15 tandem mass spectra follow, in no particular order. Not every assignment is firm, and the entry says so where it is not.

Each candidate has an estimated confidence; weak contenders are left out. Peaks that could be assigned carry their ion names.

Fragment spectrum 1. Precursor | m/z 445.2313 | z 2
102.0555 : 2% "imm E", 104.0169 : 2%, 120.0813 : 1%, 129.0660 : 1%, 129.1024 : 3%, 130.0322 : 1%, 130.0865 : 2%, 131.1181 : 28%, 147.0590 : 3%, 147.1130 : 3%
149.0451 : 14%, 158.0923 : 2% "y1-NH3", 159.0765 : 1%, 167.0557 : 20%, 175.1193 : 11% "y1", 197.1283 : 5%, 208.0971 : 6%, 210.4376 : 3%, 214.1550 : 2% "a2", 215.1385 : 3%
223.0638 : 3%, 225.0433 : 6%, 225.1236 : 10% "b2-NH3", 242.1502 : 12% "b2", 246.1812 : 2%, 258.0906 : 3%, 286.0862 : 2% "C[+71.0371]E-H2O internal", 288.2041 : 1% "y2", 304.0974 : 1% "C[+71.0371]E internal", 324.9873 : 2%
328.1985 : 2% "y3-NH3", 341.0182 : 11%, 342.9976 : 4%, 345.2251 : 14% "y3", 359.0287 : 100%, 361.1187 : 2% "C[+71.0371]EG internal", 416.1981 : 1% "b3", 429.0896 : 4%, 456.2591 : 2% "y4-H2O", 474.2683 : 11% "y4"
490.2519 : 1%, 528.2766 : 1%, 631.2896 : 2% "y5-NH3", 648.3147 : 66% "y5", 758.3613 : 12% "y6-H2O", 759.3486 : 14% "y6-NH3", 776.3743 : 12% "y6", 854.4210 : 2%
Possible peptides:
- LQC[+71.0371]EGLR (prob. 90%)
Precursor neutral mass: 888.448 Da

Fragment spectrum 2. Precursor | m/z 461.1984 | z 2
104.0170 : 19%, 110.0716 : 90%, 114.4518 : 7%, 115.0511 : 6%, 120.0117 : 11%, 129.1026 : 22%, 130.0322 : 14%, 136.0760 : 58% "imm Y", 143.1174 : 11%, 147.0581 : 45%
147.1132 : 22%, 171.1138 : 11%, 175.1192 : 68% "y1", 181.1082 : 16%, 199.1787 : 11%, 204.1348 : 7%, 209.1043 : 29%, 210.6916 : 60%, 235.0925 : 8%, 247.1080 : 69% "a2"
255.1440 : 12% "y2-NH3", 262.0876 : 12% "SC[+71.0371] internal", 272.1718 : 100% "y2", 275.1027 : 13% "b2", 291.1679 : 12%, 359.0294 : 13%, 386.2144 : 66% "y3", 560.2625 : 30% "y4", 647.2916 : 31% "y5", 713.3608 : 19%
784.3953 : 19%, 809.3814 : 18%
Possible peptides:
- [-17.0265]-QYSC[+71.0371]NPR (prob. 90%)
Precursor neutral mass: 920.382 Da

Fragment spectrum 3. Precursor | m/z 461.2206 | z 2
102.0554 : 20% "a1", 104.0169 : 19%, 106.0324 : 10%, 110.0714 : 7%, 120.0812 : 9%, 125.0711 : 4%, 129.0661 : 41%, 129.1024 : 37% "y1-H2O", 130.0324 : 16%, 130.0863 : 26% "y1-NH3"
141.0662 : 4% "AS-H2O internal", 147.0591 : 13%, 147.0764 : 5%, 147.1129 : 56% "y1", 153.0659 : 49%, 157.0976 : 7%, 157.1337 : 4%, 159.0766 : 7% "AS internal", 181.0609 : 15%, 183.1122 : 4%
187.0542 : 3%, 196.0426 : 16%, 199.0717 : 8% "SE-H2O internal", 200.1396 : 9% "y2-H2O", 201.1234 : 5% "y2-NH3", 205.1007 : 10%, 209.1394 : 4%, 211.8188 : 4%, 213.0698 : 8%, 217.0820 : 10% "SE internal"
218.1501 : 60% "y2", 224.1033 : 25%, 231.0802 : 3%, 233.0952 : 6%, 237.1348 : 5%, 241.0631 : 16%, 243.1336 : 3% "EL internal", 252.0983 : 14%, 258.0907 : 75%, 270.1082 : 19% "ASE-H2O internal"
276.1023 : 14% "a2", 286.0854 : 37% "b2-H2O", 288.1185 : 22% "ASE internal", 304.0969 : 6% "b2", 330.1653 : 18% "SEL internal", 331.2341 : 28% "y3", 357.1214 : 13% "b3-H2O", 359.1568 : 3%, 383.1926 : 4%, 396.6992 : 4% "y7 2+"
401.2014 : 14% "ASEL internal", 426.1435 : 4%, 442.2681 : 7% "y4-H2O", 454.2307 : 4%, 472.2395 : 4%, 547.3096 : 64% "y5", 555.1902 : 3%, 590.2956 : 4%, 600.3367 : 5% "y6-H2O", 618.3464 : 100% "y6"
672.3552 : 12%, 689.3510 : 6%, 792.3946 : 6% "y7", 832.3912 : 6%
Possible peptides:
- EC[+71.0371]ASELAK (prob. 90%)
Precursor neutral mass: 920.427 Da

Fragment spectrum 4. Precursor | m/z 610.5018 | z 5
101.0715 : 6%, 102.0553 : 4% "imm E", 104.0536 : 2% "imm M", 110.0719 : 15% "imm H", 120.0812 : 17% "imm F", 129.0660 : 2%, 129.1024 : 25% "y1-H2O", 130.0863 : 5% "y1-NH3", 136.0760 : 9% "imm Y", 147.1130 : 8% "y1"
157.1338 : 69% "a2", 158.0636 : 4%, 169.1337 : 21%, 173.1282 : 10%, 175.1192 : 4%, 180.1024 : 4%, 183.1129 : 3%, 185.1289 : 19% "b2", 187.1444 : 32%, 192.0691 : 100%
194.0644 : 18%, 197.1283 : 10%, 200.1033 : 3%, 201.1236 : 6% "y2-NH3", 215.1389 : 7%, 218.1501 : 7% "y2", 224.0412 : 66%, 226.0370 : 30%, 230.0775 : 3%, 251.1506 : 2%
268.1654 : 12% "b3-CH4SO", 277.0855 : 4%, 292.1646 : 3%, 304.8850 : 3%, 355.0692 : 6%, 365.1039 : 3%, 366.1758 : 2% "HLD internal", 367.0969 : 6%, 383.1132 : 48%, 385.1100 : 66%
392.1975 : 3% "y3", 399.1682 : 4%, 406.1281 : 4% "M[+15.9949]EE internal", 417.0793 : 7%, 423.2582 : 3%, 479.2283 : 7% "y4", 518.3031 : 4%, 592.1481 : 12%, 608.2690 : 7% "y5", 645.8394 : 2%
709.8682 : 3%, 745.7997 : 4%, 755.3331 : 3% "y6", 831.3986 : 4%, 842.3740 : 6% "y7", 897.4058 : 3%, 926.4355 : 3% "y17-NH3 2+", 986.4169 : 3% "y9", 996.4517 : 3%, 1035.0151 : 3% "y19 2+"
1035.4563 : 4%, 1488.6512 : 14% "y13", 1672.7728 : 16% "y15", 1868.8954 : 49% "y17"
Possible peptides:
- ALM[+15.9949]EEYKVTVPVAIHLDHGSSFESC[+71.0371]AK (prob. 90%)
Precursor neutral mass: 3047.473 Da

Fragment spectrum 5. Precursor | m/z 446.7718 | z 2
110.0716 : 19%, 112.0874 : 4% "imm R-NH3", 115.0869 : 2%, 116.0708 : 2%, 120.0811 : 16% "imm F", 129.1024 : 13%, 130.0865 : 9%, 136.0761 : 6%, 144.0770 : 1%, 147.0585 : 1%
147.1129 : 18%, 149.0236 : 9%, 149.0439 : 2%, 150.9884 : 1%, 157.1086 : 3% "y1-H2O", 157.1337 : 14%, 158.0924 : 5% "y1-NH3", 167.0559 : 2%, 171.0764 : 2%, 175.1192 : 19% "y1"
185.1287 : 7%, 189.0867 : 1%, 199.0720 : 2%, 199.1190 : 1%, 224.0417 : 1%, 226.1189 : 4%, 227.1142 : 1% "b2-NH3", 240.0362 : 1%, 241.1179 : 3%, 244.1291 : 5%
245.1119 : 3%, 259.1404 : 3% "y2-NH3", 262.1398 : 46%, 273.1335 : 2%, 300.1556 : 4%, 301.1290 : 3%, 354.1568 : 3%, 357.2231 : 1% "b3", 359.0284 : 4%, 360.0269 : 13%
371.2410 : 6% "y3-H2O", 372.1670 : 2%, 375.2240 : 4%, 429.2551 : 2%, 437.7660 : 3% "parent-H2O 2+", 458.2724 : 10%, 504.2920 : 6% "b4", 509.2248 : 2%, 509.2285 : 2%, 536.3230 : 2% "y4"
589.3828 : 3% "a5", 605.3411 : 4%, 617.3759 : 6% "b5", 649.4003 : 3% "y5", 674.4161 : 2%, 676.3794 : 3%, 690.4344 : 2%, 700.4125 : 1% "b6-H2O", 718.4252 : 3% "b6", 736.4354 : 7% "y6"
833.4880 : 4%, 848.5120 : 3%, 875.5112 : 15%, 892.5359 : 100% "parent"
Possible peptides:
- RSLFLTR (prob. 99%)
Mass error: +0.0 ppm
Explained intensity: 43%
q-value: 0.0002
Precursor neutral mass: 891.529 Da

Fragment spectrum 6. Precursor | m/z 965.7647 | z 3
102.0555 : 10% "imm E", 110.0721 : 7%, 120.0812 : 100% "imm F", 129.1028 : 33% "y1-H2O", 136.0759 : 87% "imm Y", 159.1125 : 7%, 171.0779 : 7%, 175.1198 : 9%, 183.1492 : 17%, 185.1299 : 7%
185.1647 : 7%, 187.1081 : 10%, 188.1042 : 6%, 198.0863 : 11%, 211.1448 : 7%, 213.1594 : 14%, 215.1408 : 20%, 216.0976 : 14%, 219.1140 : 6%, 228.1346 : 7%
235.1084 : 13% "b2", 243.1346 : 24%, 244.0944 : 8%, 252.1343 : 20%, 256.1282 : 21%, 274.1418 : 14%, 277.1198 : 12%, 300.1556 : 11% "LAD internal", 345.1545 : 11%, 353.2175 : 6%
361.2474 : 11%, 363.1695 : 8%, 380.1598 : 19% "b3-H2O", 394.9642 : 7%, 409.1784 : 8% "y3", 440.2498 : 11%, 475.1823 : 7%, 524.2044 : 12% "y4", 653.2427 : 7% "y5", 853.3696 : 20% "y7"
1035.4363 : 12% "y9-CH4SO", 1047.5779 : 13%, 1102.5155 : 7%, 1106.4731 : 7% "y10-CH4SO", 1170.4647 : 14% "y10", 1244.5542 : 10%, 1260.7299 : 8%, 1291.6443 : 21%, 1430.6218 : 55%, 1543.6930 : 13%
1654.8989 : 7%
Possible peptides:
- FSYIEETAKEEGVELADMSLEDM(ox)DK (prob. 90%)
Mass error: -0.1 ppm
Explained intensity: 44%
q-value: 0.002
Precursor neutral mass: 2894.272 Da

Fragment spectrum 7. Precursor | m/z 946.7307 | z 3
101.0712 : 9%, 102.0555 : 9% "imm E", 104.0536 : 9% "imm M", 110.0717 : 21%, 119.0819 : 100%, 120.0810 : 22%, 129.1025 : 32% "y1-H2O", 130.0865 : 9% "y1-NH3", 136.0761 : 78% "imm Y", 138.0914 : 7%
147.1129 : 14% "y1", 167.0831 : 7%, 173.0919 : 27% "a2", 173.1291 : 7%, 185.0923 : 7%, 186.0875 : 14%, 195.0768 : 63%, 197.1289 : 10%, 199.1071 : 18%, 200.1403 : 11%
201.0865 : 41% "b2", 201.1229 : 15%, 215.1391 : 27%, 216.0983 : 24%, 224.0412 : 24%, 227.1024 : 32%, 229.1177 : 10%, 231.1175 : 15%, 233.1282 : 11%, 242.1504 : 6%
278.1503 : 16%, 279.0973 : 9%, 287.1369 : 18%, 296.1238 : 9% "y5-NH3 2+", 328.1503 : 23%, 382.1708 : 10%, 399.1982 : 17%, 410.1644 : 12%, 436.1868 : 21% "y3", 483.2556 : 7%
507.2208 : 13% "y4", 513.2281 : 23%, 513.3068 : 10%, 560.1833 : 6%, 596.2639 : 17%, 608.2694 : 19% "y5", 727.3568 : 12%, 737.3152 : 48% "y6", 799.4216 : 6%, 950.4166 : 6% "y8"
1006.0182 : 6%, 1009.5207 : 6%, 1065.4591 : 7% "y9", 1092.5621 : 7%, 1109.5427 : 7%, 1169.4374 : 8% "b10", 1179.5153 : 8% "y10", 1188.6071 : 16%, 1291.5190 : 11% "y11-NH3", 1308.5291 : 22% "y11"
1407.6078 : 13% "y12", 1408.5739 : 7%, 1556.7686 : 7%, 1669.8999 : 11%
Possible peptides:
- AEIEMMDAYDYVVENDNVETAC[+71.0371]DK (prob. 90%)
Precursor neutral mass: 2837.170 Da

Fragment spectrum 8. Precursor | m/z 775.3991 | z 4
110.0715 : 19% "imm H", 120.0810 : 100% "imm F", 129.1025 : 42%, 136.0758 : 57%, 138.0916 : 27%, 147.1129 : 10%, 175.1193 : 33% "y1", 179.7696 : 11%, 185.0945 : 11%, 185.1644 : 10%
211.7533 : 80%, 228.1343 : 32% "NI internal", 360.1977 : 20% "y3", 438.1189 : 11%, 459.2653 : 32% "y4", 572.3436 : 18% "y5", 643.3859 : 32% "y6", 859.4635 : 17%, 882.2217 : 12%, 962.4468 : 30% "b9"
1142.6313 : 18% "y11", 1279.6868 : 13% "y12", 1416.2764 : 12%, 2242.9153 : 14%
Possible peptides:
- LPEEGTTSFLATTITQEHGNISQALVNAR (prob. 90%)
Mass error: -0.2 ppm
Explained intensity: 53%
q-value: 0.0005
Precursor neutral mass: 3097.567 Da

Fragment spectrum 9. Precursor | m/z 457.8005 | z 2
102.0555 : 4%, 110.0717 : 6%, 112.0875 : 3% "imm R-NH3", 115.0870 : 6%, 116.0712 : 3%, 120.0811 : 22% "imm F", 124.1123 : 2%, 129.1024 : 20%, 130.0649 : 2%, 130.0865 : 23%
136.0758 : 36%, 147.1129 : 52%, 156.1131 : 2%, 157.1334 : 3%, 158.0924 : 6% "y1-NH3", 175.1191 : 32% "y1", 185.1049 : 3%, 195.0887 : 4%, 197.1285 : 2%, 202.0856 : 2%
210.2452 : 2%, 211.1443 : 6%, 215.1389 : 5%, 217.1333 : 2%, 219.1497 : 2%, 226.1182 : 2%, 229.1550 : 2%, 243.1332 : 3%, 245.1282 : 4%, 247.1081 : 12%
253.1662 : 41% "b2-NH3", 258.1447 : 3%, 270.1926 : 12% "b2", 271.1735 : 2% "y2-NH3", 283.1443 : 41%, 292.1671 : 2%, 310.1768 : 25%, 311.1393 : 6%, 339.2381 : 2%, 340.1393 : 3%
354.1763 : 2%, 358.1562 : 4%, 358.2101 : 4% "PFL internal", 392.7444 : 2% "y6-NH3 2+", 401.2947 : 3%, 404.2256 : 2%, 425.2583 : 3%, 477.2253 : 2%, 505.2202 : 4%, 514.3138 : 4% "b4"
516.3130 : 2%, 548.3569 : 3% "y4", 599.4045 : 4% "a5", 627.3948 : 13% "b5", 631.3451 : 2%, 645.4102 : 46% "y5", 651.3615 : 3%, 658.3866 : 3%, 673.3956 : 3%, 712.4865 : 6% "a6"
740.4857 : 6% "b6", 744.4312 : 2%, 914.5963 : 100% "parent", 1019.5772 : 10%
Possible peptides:
- LRPFLLR (prob. 50%)
- IRPFLLR (prob. 50%)
Precursor neutral mass: 913.586 Da

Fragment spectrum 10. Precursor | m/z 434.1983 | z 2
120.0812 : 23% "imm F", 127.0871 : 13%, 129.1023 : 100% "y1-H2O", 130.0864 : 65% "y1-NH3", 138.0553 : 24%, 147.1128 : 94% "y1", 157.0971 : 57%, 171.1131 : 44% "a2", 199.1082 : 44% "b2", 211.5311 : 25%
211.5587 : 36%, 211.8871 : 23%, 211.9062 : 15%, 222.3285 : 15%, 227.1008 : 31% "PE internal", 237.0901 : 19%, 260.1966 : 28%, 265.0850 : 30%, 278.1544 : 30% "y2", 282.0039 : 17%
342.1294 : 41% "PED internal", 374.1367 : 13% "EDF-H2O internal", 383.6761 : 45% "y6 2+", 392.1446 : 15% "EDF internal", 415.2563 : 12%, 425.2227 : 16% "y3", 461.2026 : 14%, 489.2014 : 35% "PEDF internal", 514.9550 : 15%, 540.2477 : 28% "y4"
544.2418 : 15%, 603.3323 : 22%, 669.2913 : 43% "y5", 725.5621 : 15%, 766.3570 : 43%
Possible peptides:
- TPEDFMK (prob. 99%)
Mass error: -2.7 ppm
Explained intensity: 60%
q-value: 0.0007
Precursor neutral mass: 866.382 Da

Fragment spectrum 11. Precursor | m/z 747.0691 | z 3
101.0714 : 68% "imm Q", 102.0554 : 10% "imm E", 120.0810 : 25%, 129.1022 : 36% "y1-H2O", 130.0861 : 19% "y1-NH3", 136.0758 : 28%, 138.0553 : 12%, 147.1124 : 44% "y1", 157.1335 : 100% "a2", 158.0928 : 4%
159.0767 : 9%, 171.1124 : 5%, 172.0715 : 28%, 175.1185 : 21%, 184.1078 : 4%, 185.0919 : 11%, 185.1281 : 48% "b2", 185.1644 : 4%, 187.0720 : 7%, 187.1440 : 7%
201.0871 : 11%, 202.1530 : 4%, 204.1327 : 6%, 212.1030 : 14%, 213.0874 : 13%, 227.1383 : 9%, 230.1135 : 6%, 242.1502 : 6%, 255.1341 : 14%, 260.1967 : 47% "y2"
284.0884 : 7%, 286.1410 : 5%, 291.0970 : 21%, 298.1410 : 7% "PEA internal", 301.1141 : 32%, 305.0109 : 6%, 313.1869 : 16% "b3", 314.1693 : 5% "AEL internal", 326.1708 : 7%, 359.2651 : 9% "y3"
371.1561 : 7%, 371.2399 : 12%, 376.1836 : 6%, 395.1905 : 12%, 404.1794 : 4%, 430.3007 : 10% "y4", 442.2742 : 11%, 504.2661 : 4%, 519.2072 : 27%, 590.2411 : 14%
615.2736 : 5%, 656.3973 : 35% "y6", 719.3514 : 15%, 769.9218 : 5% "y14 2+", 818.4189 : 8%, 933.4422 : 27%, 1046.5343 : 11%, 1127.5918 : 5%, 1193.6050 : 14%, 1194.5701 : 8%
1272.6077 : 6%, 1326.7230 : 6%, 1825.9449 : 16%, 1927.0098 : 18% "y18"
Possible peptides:
- ALQTSAELIQAGERDPEAVIK (prob. 90%)
Mass error: -0.0 ppm
Explained intensity: 47%
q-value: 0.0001
Precursor neutral mass: 2238.185 Da

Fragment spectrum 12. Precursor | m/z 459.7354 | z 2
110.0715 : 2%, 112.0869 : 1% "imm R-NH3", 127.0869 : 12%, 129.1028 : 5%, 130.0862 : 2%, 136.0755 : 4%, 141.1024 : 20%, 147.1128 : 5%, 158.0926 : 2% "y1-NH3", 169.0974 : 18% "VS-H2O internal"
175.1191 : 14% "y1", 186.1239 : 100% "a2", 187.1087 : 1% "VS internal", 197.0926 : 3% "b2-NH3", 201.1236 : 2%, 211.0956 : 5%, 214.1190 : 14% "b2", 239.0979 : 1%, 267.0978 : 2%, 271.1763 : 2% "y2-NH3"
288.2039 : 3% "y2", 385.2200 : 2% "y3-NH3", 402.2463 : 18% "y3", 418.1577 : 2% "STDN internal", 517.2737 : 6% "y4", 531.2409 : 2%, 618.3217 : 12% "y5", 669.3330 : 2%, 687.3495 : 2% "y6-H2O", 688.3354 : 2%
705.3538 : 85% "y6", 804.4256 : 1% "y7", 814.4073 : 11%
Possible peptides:
- NVSTDNLR (prob. 99%)
Mass error: -0.4 ppm
Explained intensity: 79%
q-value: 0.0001
Precursor neutral mass: 917.456 Da

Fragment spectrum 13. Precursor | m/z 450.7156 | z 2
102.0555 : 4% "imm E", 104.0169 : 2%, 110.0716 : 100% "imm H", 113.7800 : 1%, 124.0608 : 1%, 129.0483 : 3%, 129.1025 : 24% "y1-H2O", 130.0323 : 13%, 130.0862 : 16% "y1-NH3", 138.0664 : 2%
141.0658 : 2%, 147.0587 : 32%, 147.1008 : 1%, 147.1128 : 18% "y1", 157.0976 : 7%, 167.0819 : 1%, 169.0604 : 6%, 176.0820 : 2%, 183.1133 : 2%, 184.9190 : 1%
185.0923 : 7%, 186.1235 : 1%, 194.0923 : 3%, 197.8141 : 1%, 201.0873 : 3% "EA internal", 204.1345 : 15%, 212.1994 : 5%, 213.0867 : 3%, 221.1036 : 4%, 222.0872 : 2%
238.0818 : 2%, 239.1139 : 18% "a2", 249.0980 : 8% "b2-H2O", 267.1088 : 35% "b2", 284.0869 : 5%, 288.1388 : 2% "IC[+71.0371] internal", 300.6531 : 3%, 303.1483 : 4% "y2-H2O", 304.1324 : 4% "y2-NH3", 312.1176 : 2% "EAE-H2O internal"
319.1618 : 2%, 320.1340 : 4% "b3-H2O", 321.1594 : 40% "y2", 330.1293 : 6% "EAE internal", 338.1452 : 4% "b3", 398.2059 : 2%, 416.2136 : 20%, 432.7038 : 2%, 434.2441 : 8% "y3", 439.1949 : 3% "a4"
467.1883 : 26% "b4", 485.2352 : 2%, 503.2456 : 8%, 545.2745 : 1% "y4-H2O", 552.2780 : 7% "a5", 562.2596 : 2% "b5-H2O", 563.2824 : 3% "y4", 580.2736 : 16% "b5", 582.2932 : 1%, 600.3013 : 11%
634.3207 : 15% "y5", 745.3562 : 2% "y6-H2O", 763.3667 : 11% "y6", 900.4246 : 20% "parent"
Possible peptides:
- HEAEIC[+71.0371]K (prob. 90%)
Precursor neutral mass: 899.417 Da

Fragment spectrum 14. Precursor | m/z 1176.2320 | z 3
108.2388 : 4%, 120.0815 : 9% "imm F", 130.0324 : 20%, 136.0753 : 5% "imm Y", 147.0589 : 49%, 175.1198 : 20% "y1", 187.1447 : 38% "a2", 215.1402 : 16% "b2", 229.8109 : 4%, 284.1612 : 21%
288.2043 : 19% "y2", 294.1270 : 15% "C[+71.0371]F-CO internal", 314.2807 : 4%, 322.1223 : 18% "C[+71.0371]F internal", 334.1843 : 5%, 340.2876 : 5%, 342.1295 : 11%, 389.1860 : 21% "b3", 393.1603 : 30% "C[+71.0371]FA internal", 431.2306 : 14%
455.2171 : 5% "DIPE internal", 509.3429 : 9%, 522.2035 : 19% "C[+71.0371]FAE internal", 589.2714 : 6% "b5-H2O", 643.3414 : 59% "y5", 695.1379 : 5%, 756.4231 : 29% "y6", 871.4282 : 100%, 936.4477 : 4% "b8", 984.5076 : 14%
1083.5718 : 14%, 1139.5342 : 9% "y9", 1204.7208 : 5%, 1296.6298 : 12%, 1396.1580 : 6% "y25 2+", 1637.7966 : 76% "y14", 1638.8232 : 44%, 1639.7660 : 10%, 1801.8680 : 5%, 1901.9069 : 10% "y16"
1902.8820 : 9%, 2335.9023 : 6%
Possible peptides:
- TIC[+71.0371]FAESLGGVESFITYPATQTHMDIPEEIR (prob. 90%)
Precursor neutral mass: 3525.674 Da

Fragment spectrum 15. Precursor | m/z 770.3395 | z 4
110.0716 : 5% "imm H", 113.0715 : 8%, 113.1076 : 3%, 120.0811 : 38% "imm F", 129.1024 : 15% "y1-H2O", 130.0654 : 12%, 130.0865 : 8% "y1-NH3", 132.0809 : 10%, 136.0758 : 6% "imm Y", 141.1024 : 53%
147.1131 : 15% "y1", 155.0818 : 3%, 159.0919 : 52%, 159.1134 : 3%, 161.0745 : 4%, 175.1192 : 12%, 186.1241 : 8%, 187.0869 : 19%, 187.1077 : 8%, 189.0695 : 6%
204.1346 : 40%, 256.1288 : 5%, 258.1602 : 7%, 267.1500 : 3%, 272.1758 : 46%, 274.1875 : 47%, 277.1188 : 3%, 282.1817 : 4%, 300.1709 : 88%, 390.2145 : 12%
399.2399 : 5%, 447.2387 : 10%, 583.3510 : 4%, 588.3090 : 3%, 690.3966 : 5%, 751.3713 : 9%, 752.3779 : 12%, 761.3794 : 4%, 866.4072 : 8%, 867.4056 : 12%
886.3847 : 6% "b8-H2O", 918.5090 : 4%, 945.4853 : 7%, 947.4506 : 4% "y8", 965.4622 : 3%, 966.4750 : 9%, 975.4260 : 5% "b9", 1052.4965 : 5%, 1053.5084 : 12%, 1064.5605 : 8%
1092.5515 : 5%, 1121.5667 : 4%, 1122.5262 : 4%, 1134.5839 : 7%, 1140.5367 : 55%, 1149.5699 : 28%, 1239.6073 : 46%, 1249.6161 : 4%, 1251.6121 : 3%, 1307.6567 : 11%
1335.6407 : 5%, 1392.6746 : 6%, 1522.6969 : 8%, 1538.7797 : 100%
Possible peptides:
- C[+71.0371]ANRDTATAFFEGTPGYEEQMFGEHAK (prob. 60%)
- something unlisted (prob. 40%)
Precursor neutral mass: 3077.329 Da

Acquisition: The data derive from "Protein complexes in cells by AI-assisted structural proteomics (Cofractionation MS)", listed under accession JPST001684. Source species: Bacillus subtilis subsp. subtilis str. 168. Digestion of the proteins employed trypsin. Instrument of acquisition: Q Exactive.